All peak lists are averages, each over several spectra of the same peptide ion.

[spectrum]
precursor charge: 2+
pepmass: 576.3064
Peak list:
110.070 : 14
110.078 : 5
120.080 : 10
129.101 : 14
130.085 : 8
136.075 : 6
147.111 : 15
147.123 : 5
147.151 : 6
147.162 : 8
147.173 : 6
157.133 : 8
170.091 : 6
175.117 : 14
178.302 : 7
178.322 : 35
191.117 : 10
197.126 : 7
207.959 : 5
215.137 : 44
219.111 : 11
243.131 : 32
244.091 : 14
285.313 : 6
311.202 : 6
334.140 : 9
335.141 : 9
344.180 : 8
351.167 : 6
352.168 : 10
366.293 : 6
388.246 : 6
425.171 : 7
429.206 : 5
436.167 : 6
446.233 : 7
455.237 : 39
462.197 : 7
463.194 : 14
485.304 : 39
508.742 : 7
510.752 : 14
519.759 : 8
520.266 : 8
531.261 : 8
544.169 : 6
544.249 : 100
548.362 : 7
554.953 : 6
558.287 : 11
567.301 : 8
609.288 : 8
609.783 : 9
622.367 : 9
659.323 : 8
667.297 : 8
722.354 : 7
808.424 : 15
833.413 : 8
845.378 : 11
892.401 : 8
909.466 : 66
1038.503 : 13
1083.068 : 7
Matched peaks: [(147.11, "y1"), (388.25, "y4"), (485.30, "y5"), (622.37, "y6"), (808.42, "y8"), (909.47, "y9"), (455.24, "y9++"), (1038.50, "y10"), (519.76, "y10++"), (243.13, "b2"), (344.18, "b3"), (667.30, "b6"), (892.40, "b9"), (129.10, "y1-H2O"), (130.09, "y1-NH3"), (446.23, "y9-H2O++"), (510.75, "y10-H2O++"), (215.14, "a2"), (567.30, "parent-H2O++"), (425.17, "internal TGEH"), (110.07, "H immonium"), (520.27, "y10++ iso1")]
Possible identities:
1. LETGEHPGALK [secure, 99%]
Modifications: none | Calculated monoisotopic mass: 1150.5982 Da | Matched intensity: 47% | Protein: Pyrroline-5-carboxylate reductase (proC, P0A9L8) | Species: Escherichia coli

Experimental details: Species sampled: Escherichia coli. Ions fragmented via HCD.